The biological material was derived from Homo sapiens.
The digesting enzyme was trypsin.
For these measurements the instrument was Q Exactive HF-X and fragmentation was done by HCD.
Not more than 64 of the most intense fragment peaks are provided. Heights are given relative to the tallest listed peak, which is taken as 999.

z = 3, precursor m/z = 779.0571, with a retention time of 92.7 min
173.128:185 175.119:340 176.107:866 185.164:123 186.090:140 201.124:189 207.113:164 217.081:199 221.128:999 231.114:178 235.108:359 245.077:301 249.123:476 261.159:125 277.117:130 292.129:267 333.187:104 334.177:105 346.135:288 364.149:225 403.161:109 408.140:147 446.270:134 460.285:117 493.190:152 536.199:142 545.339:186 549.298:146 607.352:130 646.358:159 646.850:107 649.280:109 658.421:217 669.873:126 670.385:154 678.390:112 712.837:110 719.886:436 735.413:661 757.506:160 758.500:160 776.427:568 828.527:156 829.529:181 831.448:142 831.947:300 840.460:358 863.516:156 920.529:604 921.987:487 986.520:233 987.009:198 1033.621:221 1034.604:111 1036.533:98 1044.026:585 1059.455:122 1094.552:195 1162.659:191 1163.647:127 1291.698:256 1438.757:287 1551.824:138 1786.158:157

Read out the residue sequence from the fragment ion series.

Precursor m/z = 779.0571, charge = 3+, neutral mass = 2334.149 Da.

Stepping through the y ions from the C-terminus, beginning from water plus a proton (19.018):
y1 175.119: +156.101 = R
y ion 460.285: +285.166 = perhaps V + W (order unknown)
y ion 607.352: +147.067 = F
y ion 678.390: +71.038 = A
y ion 735.413: +57.023 = G
y ion 863.516: +128.103 = K
y ion 920.529: +57.013 = G
y ion 1033.621: +113.092 = L/I
y ion 1162.659: +129.038 = E
y ion 1291.698: +129.039 = E
y ion 1438.757: +147.059 = F
Spacing between the final y ion and MH+: 896.40 = an unread stretch

b series, read from the N-terminus, beginning at a proton (1.007):
b2 249.123: +248.116 = perhaps F + T (order unknown)
b3 364.149: +115.026 = D
b4 493.190: +129.041 = E

Between the cleavages of b 493.190 and y 1438.757, by the precursor mass: 404.22 = an unread stretch

These steps get as far as <gap 248.116>DE<gap 404.22>FEELGKGAF<gap 285.166>R, leaving the gaps open. Any L could be I.

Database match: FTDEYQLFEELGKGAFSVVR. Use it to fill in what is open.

248.116 = FT (calculated 248.116)
404.22 = YQL (calculated 404.206)
285.166 = SVV (calculated 285.169)
Peptide mass: 2334.153 Da (calculated).

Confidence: 0.99
Fragment matches:
m/z 175.119: y_1
m/z 217.081: TD internal
m/z 221.128: a_2
m/z 231.114: b_2-H2O
m/z 245.077: DE internal
m/z 249.123: b_2
m/z 261.159: LF internal
m/z 277.117: FE internal
m/z 292.129: YQ internal
m/z 346.135: b_3-H2O
m/z 364.149: b_3
m/z 408.140: DEY internal
m/z 460.285: y_4
m/z 493.190: b_4
m/z 536.199: DEYQ internal
m/z 607.352: y_5
m/z 646.358: y_12++
m/z 678.390: y_6
m/z 719.886: y_13++
m/z 735.413: y_7
m/z 776.427: y_14++
m/z 831.448: y_15-H2O++
m/z 831.947: y_15-NH3++
m/z 840.460: y_15++
m/z 863.516: y_8
m/z 920.529: y_9
m/z 921.987: y_16++
m/z 986.520: y_17++
m/z 1033.621: y_10
m/z 1044.026: y_18++
m/z 1094.552: y_19++
m/z 1162.659: y_11
m/z 1291.698: y_12
m/z 1438.757: y_13
Likely interfering peptide: SFVPNM(ox)IGGASQADLAVLVISAR, charge 3, m/z 778.08; its peaks: b_2 235.108, y_3 333.187, b_3 334.177, y_4 446.270, y_5 545.339, y_6 658.421, y_8 828.527